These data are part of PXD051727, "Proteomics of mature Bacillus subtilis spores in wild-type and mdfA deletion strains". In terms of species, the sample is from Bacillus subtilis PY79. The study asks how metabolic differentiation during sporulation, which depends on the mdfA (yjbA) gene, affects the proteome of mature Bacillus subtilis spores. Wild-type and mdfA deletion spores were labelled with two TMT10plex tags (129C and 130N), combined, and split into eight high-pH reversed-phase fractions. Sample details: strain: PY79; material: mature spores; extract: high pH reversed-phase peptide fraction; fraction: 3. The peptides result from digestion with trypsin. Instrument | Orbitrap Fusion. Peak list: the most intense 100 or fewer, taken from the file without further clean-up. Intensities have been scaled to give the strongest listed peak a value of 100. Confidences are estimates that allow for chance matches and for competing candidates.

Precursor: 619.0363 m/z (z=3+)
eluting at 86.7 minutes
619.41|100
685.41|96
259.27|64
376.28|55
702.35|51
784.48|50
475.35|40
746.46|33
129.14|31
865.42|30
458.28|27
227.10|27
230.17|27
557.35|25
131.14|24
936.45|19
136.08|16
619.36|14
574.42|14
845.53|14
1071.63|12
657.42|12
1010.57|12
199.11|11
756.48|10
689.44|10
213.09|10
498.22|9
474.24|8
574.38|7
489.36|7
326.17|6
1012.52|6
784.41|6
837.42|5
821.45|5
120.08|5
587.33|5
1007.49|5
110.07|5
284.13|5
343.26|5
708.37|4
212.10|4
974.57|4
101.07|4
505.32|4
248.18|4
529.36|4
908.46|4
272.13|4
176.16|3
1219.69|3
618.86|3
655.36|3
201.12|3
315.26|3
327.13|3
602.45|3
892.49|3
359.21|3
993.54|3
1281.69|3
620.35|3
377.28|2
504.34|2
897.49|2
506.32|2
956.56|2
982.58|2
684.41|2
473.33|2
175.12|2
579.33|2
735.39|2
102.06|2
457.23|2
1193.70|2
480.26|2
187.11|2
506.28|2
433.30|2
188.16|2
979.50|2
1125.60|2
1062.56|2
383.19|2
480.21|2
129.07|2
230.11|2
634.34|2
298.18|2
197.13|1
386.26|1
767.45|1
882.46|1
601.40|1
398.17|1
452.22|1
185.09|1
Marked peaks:
y1 +K(tmt): 376.28
y2 +V: 475.35
y3 +V: 574.42
y4 +D: 689.44
y5 +G: 746.46
y6 +V: 845.53
y7 +E: 974.57
y8 +P: 1071.63
b1 +(tmt)-I: 343.26
b2 +D: 458.28
b3 +V: 557.35
b4 +Q: 685.41
b5 +V: 784.48
b7 +PE: 1010.57
b10 +VGD: 1281.69
y7-H2O: 956.56
b5-NH3: 767.45
b7-NH3: 993.54
a1: 315.26
a3: 529.36
a4: 657.42
a5: 756.48
a7: 982.58
internal VP: 197.13
internal PE-CO: 199.11
internal PE: 227.10
internal VGD: 272.13
internal VPE: 326.17
internal PEVG: 383.19
internal PEVGD: 498.22
imm(Q): 101.07
imm(E): 102.06
intact tag: 230.17
tag reporter: 129.14
tag reporter: 131.14
y1 M+1: 377.28
Proposed peptides:
1) (tmt)-IDVQVPEVGDVVK(tmt) (near certain, 99%)
Mods: a TMT 6/10/11-plex tag on the N-terminus and a TMT 6/10/11-plex tag on K13 | Theoretical neutral mass: 1854.0868 Da | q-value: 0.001 | Specificity: one end was not made by the enzyme | Order taken from the database: none